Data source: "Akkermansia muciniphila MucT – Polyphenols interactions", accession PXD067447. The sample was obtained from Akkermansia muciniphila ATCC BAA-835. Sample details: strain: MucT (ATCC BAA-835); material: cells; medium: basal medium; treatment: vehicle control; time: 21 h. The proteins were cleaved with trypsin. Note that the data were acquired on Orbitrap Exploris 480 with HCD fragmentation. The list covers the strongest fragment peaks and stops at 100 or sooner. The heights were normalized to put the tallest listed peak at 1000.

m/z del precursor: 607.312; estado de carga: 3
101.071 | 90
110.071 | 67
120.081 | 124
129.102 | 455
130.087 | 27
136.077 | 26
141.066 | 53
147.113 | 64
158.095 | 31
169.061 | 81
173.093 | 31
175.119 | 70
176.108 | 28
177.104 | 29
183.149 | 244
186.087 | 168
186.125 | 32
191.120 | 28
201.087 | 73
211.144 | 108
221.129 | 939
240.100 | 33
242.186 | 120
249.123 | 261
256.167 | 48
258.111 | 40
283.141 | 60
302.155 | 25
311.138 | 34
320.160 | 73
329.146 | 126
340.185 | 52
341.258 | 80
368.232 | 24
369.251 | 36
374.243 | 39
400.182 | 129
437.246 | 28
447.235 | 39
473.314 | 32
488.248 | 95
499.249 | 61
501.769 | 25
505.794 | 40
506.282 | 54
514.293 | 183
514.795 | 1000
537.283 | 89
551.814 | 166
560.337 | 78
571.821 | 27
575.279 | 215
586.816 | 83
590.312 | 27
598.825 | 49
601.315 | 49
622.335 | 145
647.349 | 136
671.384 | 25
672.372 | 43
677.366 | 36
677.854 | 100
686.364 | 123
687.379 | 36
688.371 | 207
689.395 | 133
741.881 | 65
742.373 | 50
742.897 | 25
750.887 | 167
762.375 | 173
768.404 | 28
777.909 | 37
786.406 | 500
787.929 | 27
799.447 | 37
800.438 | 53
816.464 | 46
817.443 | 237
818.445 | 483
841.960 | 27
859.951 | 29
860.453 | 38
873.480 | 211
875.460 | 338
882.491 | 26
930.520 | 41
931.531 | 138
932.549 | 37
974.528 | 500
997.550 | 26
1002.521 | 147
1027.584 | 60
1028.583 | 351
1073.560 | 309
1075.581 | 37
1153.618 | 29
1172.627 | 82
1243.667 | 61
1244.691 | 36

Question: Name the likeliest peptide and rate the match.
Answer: TFAEQAVAEGKISPSER
Estimated confidence: 0.99

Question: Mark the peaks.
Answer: 175.119 = y1, 488.248 = y4, 575.279 = y5, 816.464 = y7, 873.480 = y8, 437.246 = y8^2, 1002.521 = y9, 501.769 = y9^2, 1073.560 = y10, 537.283 = y10^2, 1172.627 = y11, 586.816 = y11^2, 1243.667 = y12, 622.335 = y12^2, 686.364 = y13^2, 750.887 = y14^2, 786.406 = y15^2, 249.123 = b2, 320.160 = b3, 158.095 = y1-NH3, 677.366 = y13-H2O^2, 677.854 = y13-NH3^2, 741.881 = y14-H2O^2, 742.373 = y14-NH3^2, 221.129 = a2, 240.100 = internal AEG-H2O, 258.111 = internal AEG, 311.138 = internal AEQ-H2O, 329.146 = internal AEQ, 400.182 = internal AEQA, 101.071 = imm(Q), 120.081 = imm(F)
Probably mixed in: ANPIEQSVNLK, 2+, precursor 606.83. Ions: 147.113 = y1, 186.087 = b2, 283.141 = b3, 560.337 = y5, 817.443 = y7, 930.520 = y8, 1027.584 = y9